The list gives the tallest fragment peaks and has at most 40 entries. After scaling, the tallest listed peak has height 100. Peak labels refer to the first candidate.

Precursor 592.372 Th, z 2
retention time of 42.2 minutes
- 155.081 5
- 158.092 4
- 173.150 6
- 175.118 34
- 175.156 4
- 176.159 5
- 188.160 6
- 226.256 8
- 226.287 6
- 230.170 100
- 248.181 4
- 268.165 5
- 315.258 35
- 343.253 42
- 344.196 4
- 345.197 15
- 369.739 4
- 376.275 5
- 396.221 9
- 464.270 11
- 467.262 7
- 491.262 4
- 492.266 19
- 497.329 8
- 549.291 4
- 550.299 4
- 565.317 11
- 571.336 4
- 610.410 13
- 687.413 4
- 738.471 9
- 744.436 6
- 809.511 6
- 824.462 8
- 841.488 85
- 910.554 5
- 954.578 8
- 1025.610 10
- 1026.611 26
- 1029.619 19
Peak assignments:
230.170 whole tag
841.488 y_8
343.253 b_1
315.258 a_1
175.118 y_1
610.410 b_4
738.471 b_5
396.221 internal PGLQ
497.329 b_3
824.462 y_8-NH3
467.262 internal PGLQA
809.511 b_6
744.436 y_7
268.165 internal PGL
155.081 internal PG
910.554 b_7
158.092 y_1-NH3
687.413 y_6
Suggested sequence: [+229.1629]-LPGLQATVR 99%
Molecular formula: C50[13C]4H95N14[15N]O14 | Calculated monoisotopic mass: 1182.7287 Da | Matched intensity: 67% | Bond coverage: 8 of 8 | Protein match: Nuclear pore complex protein Nup205 (NUP205, Q92621) | Residues: 322-330 | Precursor neutral mass: 1182.729 Da | Order not fixed by the main ion series: none

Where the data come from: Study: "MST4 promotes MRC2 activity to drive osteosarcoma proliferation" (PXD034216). The material is from Homo sapiens. Sample details: strain: SaOS-2; material: osteosarcoma cells; tmt mix: MST4 overexpression and empty vector control, three replicates each. Proteolysis was carried out with trypsin. Data were collected with HCD fragmentation on Orbitrap Fusion.